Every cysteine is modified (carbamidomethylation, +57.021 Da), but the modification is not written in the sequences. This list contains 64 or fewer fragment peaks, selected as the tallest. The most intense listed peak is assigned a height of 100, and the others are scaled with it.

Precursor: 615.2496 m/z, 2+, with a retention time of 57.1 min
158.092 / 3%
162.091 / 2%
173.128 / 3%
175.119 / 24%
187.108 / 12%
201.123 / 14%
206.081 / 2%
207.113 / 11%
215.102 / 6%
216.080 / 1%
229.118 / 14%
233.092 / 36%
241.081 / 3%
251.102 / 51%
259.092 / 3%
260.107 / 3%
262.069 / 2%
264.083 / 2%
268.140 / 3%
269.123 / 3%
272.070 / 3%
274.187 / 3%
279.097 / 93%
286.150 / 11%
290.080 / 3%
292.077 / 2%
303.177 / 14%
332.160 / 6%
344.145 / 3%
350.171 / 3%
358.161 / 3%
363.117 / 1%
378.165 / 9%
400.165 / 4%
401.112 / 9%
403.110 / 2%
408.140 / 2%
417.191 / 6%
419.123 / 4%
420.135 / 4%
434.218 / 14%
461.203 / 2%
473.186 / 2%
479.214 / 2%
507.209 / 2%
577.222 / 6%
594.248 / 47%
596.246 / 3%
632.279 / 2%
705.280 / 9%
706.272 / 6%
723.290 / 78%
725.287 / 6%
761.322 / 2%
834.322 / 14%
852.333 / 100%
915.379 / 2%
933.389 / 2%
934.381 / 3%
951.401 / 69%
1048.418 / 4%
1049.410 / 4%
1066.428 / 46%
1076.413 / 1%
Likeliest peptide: YDVEECMQR
Confidence in the match: near certain
Runners-up: none in contention
Modified residues: only the fixed ones
Calculated monoisotopic mass: 1228.4853 Da
Precursor mass error: -0.5 ppm
Bonds covered: 8 of 8
Protein match: DNA-directed RNA polymerase subunit beta (rpoB, Q5LMQ5)
Measured neutral mass: 1228.485 Da
Assignments:
  175.119 y1
  303.177 y2
  434.218 y3
  594.248 y4
  723.290 y5
  852.333 y6
  951.401 y7
  1066.428 y8
  279.097 b2
  378.165 b3
  507.209 b4
  158.092 y1-NH3
  286.150 y2-NH3
  417.191 y3-NH3
  577.222 y4-NH3
  705.280 y5-H2O
  834.322 y6-H2O
  933.389 y7-H2O
  934.381 y7-NH3
  1048.418 y8-H2O
  1049.410 y8-NH3
  251.102 a2
  350.171 a3
  479.214 a4
  187.108 int(DV-CO)
  201.123 int(VE-CO)
  215.102 int(DV)
  229.118 int(VE)
  241.081 int(EE-H2O)
  259.092 int(EE)
  260.107 int(MQ)
  264.083 int(CM-CO)
  272.070 int(EC-H2O)
  290.080 int(EC)
  292.077 int(CM)
  344.145 int(DVE)
  358.161 int(VEE)
  401.112 int(EEC-H2O)
  419.123 int(EEC)
  420.135 int(CMQ)
  473.186 int(DVEE)

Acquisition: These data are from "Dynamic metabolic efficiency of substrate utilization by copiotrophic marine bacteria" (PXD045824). The study covers Alteromonas macleodii and Ruegeria pomeroyi DSS-3. Recorded for this sample: strain: DSS-3; material: cells; medium: glucose + acetate. For digestion, trypsin was used. Instrument | Orbitrap Fusion.